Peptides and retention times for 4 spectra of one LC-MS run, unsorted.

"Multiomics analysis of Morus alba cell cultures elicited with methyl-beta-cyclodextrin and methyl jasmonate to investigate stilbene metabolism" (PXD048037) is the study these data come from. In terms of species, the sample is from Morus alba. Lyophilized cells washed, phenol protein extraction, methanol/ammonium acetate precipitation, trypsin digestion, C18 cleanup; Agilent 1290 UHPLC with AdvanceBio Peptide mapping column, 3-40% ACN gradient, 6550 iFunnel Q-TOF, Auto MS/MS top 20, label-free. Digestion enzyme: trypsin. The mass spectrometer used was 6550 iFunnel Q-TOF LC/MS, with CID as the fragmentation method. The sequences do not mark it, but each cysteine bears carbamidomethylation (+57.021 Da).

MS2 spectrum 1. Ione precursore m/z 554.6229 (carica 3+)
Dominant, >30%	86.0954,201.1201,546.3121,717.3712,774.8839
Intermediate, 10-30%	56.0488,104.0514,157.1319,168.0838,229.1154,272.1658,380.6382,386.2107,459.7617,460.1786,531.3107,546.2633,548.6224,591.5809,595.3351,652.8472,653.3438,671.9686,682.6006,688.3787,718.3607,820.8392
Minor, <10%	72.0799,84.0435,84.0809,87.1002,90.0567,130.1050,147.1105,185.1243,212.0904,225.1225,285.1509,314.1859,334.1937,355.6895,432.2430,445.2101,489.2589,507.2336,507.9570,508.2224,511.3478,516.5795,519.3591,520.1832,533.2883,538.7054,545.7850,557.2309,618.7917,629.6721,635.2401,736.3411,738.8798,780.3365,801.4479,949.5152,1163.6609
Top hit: IDEDQIFISSKPNR
Confidence in the match: 99%
Also possible: none
Ions assigned: 86.0954 is imm L/I | 774.8839 is y13^2 | 717.3712 is y12^2 | 201.1201 is a2 | 229.1154 is b2 | 653.3438 is y11^2+i | 595.3351 is y10^2 | 688.3787 is y6 | 652.8472 is y11^2 | 548.6224 is precursor-H2O^3 | 531.3107 is y9^2 | 386.2107 is y3 | 84.0435 is imm E-H2O | 84.0809 is imm K-NH3 | 87.1002 is imm L/I+i | 801.4479 is y7
tR = 44.2 min

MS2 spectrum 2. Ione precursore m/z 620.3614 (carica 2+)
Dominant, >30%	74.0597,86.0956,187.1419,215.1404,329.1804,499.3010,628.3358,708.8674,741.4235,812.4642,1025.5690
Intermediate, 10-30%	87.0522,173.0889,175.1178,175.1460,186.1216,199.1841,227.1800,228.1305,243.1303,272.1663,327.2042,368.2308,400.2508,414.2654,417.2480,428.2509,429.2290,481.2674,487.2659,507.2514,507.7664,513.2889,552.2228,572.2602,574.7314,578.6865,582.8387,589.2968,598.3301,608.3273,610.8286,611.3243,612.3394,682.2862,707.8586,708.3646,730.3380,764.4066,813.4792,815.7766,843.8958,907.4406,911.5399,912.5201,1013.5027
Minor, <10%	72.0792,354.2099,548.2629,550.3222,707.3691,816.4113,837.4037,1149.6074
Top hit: TLNVALENLPR
Confidence in the match: 90%
Also possible: none
Ions assigned: 187.1419 is a2 | 86.0956 is imm L/I | 812.4642 is y7 | 1025.5690 is y9 | 329.1804 is b3 | 215.1404 is b2 | 499.3010 is y4 | 74.0597 is a1 | 628.3358 is y5 | 741.4235 is b7 | 272.1663 is y2 | 513.2889 is y9^2 | 368.2308 is y3-NH3 | 911.5399 is y8 | 428.2509 is b4 | 175.1178 is y1 | 611.3243 is y5-NH3 | 327.2042 is internal LNV | 481.2674 is b5-H2O | 72.0792 is imm V
tR = 58.9 min

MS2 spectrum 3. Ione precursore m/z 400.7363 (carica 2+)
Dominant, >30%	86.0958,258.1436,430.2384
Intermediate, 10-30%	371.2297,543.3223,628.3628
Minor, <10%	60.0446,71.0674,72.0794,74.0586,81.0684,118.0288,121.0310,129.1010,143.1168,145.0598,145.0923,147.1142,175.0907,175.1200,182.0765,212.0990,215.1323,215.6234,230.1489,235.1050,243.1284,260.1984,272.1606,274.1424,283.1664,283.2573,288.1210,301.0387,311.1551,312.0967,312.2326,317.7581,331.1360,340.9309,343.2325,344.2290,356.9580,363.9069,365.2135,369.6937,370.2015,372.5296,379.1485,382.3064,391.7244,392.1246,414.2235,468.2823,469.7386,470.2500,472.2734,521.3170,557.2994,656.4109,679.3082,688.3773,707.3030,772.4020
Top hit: SGILPASR
Confidence in the match: 95%
Also possible: none
Ions assigned: 430.2384 is y4 | 86.0958 is imm L/I | 258.1436 is b3 | 543.3223 is y5 | 371.2297 is b4 | 215.6234 is y4^2 | 145.0598 is b2 | 391.7244 is precursor-H2O^2 | 656.4109 is y6 | 343.2325 is a4 | 521.3170 is b6-H2O | 60.0446 is a1 | 175.1200 is y1 | 230.1489 is a3 | 468.2823 is b5
tR = 27.0 min

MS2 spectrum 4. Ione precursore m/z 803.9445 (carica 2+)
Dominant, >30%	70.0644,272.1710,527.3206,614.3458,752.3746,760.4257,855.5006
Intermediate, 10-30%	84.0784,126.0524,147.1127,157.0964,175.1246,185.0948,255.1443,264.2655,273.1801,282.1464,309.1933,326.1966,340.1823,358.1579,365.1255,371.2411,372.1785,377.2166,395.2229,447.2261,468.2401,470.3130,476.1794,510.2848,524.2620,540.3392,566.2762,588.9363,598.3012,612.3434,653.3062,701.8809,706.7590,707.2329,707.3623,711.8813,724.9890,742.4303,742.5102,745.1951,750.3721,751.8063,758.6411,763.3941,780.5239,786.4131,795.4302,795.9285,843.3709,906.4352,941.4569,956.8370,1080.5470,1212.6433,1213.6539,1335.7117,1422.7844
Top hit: SPPIEEVIQSGVVPR
Confidence in the match: 99%
Also possible: none
Ions assigned: 272.1710 is y2 | 70.0644 is imm P | 752.3746 is b7 | 855.5006 is y8 | 527.3206 is y5 | 760.4257 is y14^2 | 157.0964 is a2 | 1422.7844 is y13 | 795.9285 is precursor-NH3^2+i | 340.1823 is internal PIE | 185.0948 is b2 | 1335.7117 is b13 | 524.2620 is b5 | 395.2229 is b4 | 371.2411 is y3 | 653.3062 is b6 | 255.1443 is y2-NH3 | 742.4303 is y7 | 1213.6539 is y11+i | 795.4302 is precursor-NH3^2 | 358.1579 is internal EEV | 1212.6433 is y11 | 377.2166 is b4-H2O | 470.3130 is y4 | 1080.5470 is b10 | 566.2762 is internal PPIEE | 282.1464 is b3
tR = 70.0 min